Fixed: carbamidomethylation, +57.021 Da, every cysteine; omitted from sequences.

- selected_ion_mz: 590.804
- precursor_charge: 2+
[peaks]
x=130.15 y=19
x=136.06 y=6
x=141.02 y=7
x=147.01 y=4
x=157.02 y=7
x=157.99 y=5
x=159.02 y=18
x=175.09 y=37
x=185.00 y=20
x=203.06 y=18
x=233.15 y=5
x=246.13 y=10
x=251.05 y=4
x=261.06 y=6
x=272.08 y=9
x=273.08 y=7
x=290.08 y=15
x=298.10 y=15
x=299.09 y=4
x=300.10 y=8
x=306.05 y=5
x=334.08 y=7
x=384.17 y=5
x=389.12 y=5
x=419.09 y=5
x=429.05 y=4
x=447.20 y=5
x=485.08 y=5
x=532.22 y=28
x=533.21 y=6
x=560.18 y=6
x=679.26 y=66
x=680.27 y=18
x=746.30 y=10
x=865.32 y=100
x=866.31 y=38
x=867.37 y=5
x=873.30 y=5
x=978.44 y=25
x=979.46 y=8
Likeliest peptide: TTIWFIEDR, confident, 99%
Mods: none | Elemental formula: C55H81N13O16 | Backbone bonds with an ion: 6 of 8 | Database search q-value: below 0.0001 | Protein match: Haloacid dehalogenase-like hydrolase (Tery_2614, Q111L5) | Residues: 198-206 | Residues whose order the peaks leave open: D8-R9
Fragment ions: y6 (865.32); y5 (679.26); y6 isotope (866.31); y1 or a2 (175.09); y4 (532.22); y7 (978.44); b2-H2O (185.00); immonium W (159.02); b2 (203.06); y5 isotope (680.27); b3-H2O (298.10); y2 (290.08); y2-H2O (272.08); y7 isotope (979.46); y1-H2O (157.02); y4 isotope (533.21); b7-H2O (873.30); y3 (419.09)

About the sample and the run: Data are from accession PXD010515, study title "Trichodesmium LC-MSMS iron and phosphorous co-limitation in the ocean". The material is from Trichodesmium erythraeum IMS101. The sample: strain: IMS101. The digesting enzyme was trypsin. Instrument for these spectra: Orbitrap Fusion. Fragments were measured at unit resolution, so match them within 0.5 m/z.